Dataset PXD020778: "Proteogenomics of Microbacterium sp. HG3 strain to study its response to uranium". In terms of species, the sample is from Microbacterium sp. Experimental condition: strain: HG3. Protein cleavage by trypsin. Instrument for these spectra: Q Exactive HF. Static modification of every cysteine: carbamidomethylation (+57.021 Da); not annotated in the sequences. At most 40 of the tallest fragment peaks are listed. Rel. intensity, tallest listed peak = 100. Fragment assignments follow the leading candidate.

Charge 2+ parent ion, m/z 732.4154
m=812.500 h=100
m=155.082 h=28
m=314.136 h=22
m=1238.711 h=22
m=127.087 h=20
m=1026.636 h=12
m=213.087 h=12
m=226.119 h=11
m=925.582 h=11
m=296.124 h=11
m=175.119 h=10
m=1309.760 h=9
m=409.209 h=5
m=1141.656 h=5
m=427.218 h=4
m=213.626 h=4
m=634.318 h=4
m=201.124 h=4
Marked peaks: 175.119 y1 +R | 812.500 y8 | 925.582 y9 +L | 1026.636 y10 +T | 1141.656 y11 +D | 1238.711 y12 +P | 1309.760 y13 +A | 155.082 b2 +GP | 226.119 b3 +A | 634.318 b7-18 | 127.087 a2 | 213.087 internal PD | 296.124 internal PDT-18 | 314.136 internal PDT | 427.218 internal PDTL
Call: GPAPDTLPSGAVLLR
Confidence: 99%
Mods: none
Calculated mass: 1462.8144 Da
Precursor mass error: +1.3 ppm